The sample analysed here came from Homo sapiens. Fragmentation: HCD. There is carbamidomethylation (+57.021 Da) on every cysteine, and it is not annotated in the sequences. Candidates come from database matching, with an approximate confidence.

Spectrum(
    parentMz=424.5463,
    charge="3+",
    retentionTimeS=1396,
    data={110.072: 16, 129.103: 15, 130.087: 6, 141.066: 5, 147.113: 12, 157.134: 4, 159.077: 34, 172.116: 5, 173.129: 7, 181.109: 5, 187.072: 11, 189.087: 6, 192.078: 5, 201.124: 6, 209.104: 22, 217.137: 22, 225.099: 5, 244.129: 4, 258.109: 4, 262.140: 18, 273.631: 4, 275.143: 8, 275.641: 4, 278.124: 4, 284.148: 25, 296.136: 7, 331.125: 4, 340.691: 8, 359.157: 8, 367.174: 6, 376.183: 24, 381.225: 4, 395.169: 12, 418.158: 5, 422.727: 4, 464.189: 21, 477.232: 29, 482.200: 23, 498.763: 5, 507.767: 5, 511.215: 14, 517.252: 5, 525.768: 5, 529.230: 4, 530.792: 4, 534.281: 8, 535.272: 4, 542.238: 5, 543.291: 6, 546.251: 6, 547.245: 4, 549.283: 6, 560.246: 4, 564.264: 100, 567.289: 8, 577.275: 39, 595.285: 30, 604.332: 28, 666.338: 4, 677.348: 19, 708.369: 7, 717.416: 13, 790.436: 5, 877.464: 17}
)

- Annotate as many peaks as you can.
  147.113 y(1) +K; 262.140 y(2) +D; 376.183 y(3) +N; 477.232 y(4) +T; 564.264 y(5) +S; 677.348 y(6) +L; 790.436 y(7) +L; 877.464 y(8) +S; 507.767 y(9)++ +H; 187.072 b(2) +N[Deamidated]A; 258.109 b(3) +A; 395.169 b(4) +H; 482.200 b(5) +S; 595.285 b(6) +L; 708.369 b(7) +L; 129.103 y(1)-H2O; 130.087 y(1)-NH3; 244.129 y(2)-H2O; 359.157 y(3)-NH3; 546.251 y(5)-H2O; 273.631 y(5)-H2O++; 498.763 y(9)-H2O++; 534.281 y(10)-H2O++; 464.189 b(5)-H2O; 577.275 b(6)-H2O; 159.077 a(2); 367.174 a(4); 567.289 a(6); 173.129 internal-SL-CO; 181.109 internal-AH-CO; 189.087 internal-ST; 201.124 internal-SL; 209.104 internal-AH; 225.099 internal-HS; 278.124 internal-AHS-H2O; 296.136 internal-AHS; 331.125 internal-TND; 418.158 internal-STND; 110.072 Imm-H

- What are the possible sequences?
  N[Deamidated]AAHSLLSTNDK
Confidence: firm

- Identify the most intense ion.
  The ion at m/z 564.264 is y(5), corresponding to the last 5 residues (STNDK), charge 1+.

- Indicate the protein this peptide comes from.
  Serine/threonine-protein phosphatase 2A 55 kDa regulatory subunit B gamma isoform (PPP2R2C, Q9Y2T4), residues 102 to 113.